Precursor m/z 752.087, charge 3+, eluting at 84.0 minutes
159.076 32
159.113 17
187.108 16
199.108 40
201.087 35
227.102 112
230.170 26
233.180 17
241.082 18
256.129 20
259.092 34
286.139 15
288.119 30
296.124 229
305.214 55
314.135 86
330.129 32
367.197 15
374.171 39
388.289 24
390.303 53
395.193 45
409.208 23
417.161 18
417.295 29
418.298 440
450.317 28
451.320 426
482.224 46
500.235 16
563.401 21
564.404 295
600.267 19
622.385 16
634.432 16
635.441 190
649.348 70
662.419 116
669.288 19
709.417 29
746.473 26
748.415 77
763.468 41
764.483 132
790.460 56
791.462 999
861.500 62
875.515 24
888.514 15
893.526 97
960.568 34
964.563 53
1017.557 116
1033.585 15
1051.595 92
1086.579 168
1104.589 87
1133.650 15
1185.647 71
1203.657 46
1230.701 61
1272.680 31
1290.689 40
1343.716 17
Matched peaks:
159.076: SA internal
159.113: SV-CO internal
187.108: SV internal
199.108: EP-CO internal
201.087: AE internal
227.102: EP internal
241.082: EE-H2O internal
259.092: EE internal
288.119: SAE internal
296.124: PES-H2O internal
305.214: tag ion
314.135: PES internal
330.129: AEE internal
374.171: PFE internal
390.303: a1
417.161: SAEE internal
418.298: b1
451.320: y1
500.235: PESVS internal
564.404: y2
600.267: PFEPE internal
635.441: y3
662.419: b3
746.473: y4-H2O
763.468: a4
764.483: y4
791.462: b4
875.515: y5-H2O
888.514: b5
893.526: y5
964.563: y6
1017.557: b6
1033.585: y7-H2O
1051.595: y7
1086.579: b7-H2O
1104.589: b7
1185.647: b8-H2O
1203.657: b8
1272.680: b9-H2O
1290.689: b9
1343.716: b10-H2O
Sequences that fit:
1. (tmtpro)-IPFEPESVSAEEALK(tmtpro): secure
Modifications: a TMTpro tag on the N-terminus and a TMTpro tag on K15; Formula: C90[13C]14H166N18[15N]4O32; Calculated monoisotopic mass: 2253.2390 Da; Intensity explained: 85%; Backbone bonds with an ion: 13 of 14; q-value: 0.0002; Species: Rattus norvegicus; Residues whose order the peaks leave open: P2-F3

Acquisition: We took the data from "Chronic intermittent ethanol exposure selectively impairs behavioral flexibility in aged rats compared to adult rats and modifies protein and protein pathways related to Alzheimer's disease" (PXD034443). Sample organism: Rattus norvegicus. Experimental condition: material: hippocampus; time: aged (70 weeks old at start); tmt mix: ethanol gavage and water gavage rats; fraction: 22. Digest: trypsin. Mass spectrometer: Q Exactive HF.